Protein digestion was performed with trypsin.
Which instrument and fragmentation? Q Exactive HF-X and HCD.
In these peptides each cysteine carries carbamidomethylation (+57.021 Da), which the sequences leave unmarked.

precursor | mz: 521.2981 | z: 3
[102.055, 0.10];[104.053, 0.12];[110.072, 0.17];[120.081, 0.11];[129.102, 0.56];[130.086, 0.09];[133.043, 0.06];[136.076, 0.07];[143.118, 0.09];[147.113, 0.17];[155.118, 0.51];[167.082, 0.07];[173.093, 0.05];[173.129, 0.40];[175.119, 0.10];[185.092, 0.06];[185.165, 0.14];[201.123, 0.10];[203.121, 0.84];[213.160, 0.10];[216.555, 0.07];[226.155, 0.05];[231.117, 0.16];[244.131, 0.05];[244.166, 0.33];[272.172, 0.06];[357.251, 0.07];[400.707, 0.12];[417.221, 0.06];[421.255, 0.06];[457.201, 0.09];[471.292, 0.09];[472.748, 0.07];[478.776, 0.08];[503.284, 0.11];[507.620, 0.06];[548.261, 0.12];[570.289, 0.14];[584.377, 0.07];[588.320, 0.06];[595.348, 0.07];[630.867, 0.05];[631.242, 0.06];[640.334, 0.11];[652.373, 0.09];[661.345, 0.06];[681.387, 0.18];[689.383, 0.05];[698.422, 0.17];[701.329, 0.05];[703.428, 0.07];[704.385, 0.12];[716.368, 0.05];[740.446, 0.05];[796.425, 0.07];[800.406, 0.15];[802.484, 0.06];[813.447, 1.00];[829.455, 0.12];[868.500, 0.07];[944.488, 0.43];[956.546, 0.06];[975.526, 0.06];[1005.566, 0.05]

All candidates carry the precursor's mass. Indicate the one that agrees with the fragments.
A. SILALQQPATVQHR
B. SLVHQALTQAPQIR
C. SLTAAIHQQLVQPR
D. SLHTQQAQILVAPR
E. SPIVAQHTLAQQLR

SLTAAIHQQLVQPR, listed as C.

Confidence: 0.99
Identified fragments: 110.072 [Imm-H] | 173.129 [a(2)] | 175.119 [y(1)] | 201.123 [b(2)] | 272.172 [y(2)] | 503.284 [y(8) 2+] | 595.348 [y(10) 2+] | 630.867 [y(11) 2+] | 681.387 [y(12) 2+] | 740.446 [y(6)] | 868.500 [y(7)] | 1005.566 [y(8)]